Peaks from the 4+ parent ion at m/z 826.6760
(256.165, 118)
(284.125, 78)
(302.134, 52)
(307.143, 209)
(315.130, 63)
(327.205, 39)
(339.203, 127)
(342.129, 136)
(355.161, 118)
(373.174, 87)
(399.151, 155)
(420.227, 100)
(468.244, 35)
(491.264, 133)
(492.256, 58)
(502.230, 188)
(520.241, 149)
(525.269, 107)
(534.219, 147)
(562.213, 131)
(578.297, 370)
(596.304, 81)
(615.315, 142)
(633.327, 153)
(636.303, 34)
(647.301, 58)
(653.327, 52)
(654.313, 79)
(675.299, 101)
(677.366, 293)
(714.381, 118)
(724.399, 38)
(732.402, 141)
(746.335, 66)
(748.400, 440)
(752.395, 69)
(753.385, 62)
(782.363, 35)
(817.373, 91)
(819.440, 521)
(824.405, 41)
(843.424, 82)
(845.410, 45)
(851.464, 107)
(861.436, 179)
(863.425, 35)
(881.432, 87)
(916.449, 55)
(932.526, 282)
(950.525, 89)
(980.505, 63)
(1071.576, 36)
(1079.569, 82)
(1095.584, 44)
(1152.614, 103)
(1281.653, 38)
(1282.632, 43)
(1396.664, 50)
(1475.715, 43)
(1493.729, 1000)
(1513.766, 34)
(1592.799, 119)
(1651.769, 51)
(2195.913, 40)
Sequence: ETAAFIVEPIQGEAGVVVPDEGYLAAVSALC(cam)K, secure, 99%
Formula: C148H235N35O48S
Monoisotopic mass: 3302.6744 Da
Error: +0.1 ppm
Share of listed intensity explained: 81%
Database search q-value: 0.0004
Protein match: Ornithine aminotransferase (BJF96_g1823, A0A2J8F4Y4)
Protein's organism: Verticillium dahliae
Order not shown by the fragments: E1-A3, P9-I10, Q11-G15, C31-K32
Interpreted peaks:
256.165,int(GVV)
284.125,b3-H2O
302.134,b3
307.143,y2
315.130,int(QGE)
327.205,int(AGVV)
339.203,int(PIQ)
342.129,int(PDE)
355.161,b4-H2O
373.174,b4
399.151,int(PDEG)
420.227,y3
468.244,int(EPIQ)
491.264,y4
502.230,b5-H2O
520.241,b5
525.269,int(PIQGE)
562.213,int(PDEGY)
578.297,y5
596.304,int(PIQGEA)
615.315,b6-H2O
633.327,b6
675.299,int(PDEGYL)
677.366,y6
714.381,b7-H2O
732.402,b7
748.400,y7
819.440,y8
843.424,b8-H2O
861.436,b8
932.526,y9
1071.576,b10
1095.584,y10
1152.614,y11
1281.653,y12
1396.664,y13
1475.715,y14-H2O
1493.729,y14
1513.766,b15
1592.799,y15

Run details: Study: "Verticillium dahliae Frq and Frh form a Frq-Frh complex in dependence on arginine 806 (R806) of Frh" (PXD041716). Source species: Verticillium dahliae JR2. The protein sample was treated with trypsin for digestion. The instrument in this experiment was Q Exactive HF. The peak lists were processed by MaxQuant, which moves fragments of known charge to their 1+ m/z.